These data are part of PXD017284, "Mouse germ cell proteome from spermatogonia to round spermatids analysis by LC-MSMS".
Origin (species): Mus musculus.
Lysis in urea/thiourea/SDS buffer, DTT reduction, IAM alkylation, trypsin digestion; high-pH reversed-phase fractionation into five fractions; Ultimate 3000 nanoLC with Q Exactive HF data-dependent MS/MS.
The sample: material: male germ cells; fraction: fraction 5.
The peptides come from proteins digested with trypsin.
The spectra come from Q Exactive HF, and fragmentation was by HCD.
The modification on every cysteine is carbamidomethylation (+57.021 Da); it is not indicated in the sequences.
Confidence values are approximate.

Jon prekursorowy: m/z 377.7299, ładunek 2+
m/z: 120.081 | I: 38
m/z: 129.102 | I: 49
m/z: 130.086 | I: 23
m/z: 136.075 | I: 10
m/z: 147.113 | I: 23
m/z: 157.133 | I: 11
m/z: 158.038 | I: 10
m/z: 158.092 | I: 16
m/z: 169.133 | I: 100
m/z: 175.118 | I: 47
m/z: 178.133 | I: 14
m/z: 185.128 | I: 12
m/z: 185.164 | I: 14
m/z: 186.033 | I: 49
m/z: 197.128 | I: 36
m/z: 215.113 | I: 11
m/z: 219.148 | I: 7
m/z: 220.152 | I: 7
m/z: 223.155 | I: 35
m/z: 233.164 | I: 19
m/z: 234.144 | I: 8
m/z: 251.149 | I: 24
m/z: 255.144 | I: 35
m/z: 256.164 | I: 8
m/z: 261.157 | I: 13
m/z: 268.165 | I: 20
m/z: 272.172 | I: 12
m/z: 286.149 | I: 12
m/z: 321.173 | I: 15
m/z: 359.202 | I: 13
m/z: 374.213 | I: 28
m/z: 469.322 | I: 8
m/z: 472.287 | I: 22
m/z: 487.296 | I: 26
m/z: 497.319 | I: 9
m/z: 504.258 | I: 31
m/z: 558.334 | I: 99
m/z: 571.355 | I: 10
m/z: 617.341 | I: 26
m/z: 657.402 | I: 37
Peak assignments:
- internal AI-CO, 157.133
- y1-NH3, 158.092
- a2, 169.133
- y1, 175.118
- internal AI, 185.128
- b2, 197.128
- y2-NH3, 215.113
- internal AIA, 256.164
- b3, 268.165
- y3-NH3, 286.149
- y4, 374.213
- y5, 487.296
- y6, 558.334
- y7, 657.402
Likeliest peptide: PVAIAAGR (99%)
Modifications: none
Molecular formula: C33H59N11O9
Calculated mass: 753.4497 Da
Cleavages seen: 5 of 7
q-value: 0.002
Organism: Mus musculus
Observed mass: 753.445 Da
Order not shown by the fragments: A5-G7